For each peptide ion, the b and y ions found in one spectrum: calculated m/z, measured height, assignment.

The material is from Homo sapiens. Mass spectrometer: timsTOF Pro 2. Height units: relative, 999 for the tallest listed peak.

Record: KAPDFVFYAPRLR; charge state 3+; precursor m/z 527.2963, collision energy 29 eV
388.23[223] [y6++]
461.77[94] [y7++]
511.30[305] [y8++]
541.36[183] [y4+]
559.29[189] [b5+]
584.83[601] [y9++]
612.39[125] [y5+]
642.35[329] [y10++]
690.87[999] [y11++]
726.39[441] [y12++]
775.46[131] [y6+]
805.42[119] [b7+]
922.53[142] [y7+]
968.49[88] [b8+]
1021.59[34] [y8+]
1168.66[104] [y9+]

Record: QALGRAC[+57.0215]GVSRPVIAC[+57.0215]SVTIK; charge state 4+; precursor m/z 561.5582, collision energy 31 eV
260.20[640] [y2+]
313.19[300] [b3+]
354.19[33] [y6++]
361.24[215] [y3+]
460.31[137] [y4+]
547.34[422] [y5+]
597.35[370] [b6+]
665.88[696] [y12++]
707.38[999] [y6+]
715.41[474] [y13++]
743.92[703] [y14++]
768.92[366] [b15++]
778.41[777] [y7+]
814.40[181] [b8+]
848.94[222] [b16++]
859.46[492] [y16++]
891.50[144] [y8+]
892.46[514] [b17++]
1087.62[274] [y10+]

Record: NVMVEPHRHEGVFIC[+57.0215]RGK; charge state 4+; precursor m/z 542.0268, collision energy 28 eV
204.13[175] [y2+]
214.12[137] [b2+]
260.64[163] [y4++]
317.18[231] [y5++]
345.16[115] [b3+]
360.24[107] [y3+]
390.71[437] [y6++]
444.23[166] [b4+]
468.76[150] [y8++]
520.27[284] [y4+]
533.28[212] [y9++]
573.27[97] [b5+]
601.81[138] [y10++]
633.35[743] [y5+]
643.81[122] [b11++]
679.86[315] [y11++]
693.34[125] [b12++]
748.39[269] [y12++]
766.88[128] [b13++]
780.42[246] [y6+]
796.91[999] [y13++]
861.44[330] [y14++]
879.49[103] [y7+]
903.43[160] [b15++]
910.97[199] [y15++]
936.51[81] [y8+]
976.49[134] [y16++]
981.48[265] [b16++]
1065.55[94] [y9+]
1202.61[191] [y10+]

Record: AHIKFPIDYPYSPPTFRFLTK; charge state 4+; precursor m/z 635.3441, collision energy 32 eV
209.10[161] [b2+]
248.16[110] [y2+]
322.19[263] [b3+]
347.71[292] [b6++]
361.24[136] [y3+]
404.25[141] [b7++]
450.28[306] [b4+]
461.76[160] [b8++]
505.30[253] [y8++]
508.31[111] [y4+]
543.29[455] [b9++]
553.82[710] [y9++]
591.82[184] [b10++]
597.34[267] [y10++]
597.35[420] [b5+]
664.41[56] [y5+]
673.35[118] [b11++]
678.87[216] [y11++]
694.40[67] [b6+]
716.87[167] [b12++]
727.40[999] [y12++]
765.39[61] [b13++]
807.49[37] [b7+]
808.93[373] [y13++]
811.48[140] [y6+]
864.44[67] [b15++]
866.44[205] [y14++]
912.53[148] [y7+]
922.51[250] [b8+]
922.98[100] [y15++]
971.51[141] [y16++]
1009.58[276] [y8+]
1045.04[206] [y17++]
1085.58[146] [b9+]
1106.64[302] [y9+]
1109.09[81] [y18++]
1182.63[27] [b10+]
1193.67[121] [y10+]
1356.73[60] [y11+]
1453.78[59] [y12+]

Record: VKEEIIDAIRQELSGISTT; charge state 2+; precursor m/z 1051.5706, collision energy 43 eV
421.23[395] [y4+]
478.25[999] [y5+]
486.26[520] [b4+]
599.34[378] [b5+]
678.37[588] [y7+]
827.45[730] [b7+]
898.49[546] [b8+]
935.47[495] [y9+]
1011.57[168] [b9+]
1091.57[890] [y10+]
1167.67[479] [b10+]
1275.69[109] [y12+]
1390.72[479] [y13+]
1424.77[302] [b12+]
1503.80[336] [y14+]
1537.86[495] [b13+]
1624.89[84] [b14+]

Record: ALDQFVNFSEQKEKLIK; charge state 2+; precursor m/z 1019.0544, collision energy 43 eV
428.21[637] [b4+]
501.38[235] [y4+]
575.28[803] [b5+]
788.39[999] [b7+]
886.57[333] [y7+]
1102.65[264] [y9+]
1363.76[539] [y11+]

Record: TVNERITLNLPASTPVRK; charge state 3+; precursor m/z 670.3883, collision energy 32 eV
344.21[109] [y6++]
407.72[76] [b7++]
428.26[435] [y8++]
444.21[92] [b4+]
464.27[109] [b8++]
484.80[132] [y9++]
499.34[249] [y4+]
521.29[375] [b9++]
541.82[97] [y10++]
577.83[224] [b10++]
598.36[59] [y11++]
600.31[80] [b5+]
600.38[108] [y5+]
626.36[64] [b11++]
661.88[131] [b12++]
687.41[100] [y6+]
705.39[76] [b13++]
705.43[96] [y13++]
713.39[41] [b6+]
758.45[156] [y7+]
783.48[127] [y14++]
814.44[118] [b7+]
855.50[999] [y8+]
905.02[140] [y16++]
927.53[81] [b8+]
954.55[53] [y17++]
968.59[138] [y9+]
1041.57[273] [b9+]
1082.63[55] [y10+]
1154.65[252] [b10+]
1195.72[89] [y11+]

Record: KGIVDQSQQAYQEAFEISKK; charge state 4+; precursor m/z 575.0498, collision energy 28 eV
299.21[473] [b3+]
302.69[337] [y5++]
321.18[793] [b6++]
362.24[530] [y3+]
364.70[622] [b7++]
398.28[583] [b4+]
411.74[557] [y7++]
428.73[478] [b8++]
475.32[333] [y4+]
476.26[666] [y8++]
513.30[438] [b5+]
540.29[171] [y9++]
604.37[267] [y5+]
609.81[447] [b11++]
621.82[749] [y10++]
641.36[999] [b6+]
657.34[456] [y11++]
721.37[889] [y12++]
728.39[206] [b7+]
751.43[311] [y6+]
785.40[430] [y13++]
822.47[412] [y7+]
828.92[434] [y14++]
856.45[495] [b8+]
950.46[324] [y16++]
951.51[241] [y8+]
968.48[368] [b17++]
1056.53[521] [y18++]
1079.57[241] [y9+]
1242.64[232] [y10+]

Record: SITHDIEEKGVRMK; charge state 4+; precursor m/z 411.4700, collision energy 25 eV
295.68[999] [y5++]
359.72[542] [y6++]
424.24[591] [y7++]
439.23[612] [b4+]
533.32[553] [y4+]
545.31[478] [y9++]
554.26[559] [b5+]
590.34[838] [y5+]
602.82[935] [y10++]
667.34[553] [b6+]
671.35[145] [y11++]
683.36[269] [b12++]
718.44[360] [y6+]
721.87[462] [y12++]
847.48[145] [y7+]
976.52[478] [y8+]
1089.61[48] [y9+]
1204.64[354] [y10+]

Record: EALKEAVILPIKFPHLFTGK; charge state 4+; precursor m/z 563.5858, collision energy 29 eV
305.18[89] [y3+]
314.17[122] [b3+]
351.70[95] [y6++]
371.21[135] [b7++]
400.23[197] [y7++]
427.75[152] [b8++]
442.27[224] [b4+]
452.25[147] [y4+]
473.76[179] [y8++]
484.29[140] [b9++]
537.81[337] [y9++]
565.33[69] [y5+]
571.31[114] [b5+]
594.35[143] [y10++]
642.35[293] [b6+]
642.88[999] [y11++]
699.42[127] [y12++]
702.39[171] [y6+]
741.41[525] [b7+]
799.45[319] [y7+]
805.50[176] [y14++]
854.50[375] [b8+]
900.54[130] [b16++]
946.51[171] [y8+]
967.58[160] [b9+]
1074.61[190] [y9+]
1177.72[60] [b11+]
1187.69[101] [y10+]
1284.75[103] [y11+]

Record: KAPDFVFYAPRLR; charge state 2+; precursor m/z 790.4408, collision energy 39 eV
612.39[863] [y5+]
658.36[509] [b6+]
775.46[754] [y6+]
922.53[608] [y7+]
1021.59[999] [y8+]
1168.66[481] [y9+]
1380.74[436] [y11+]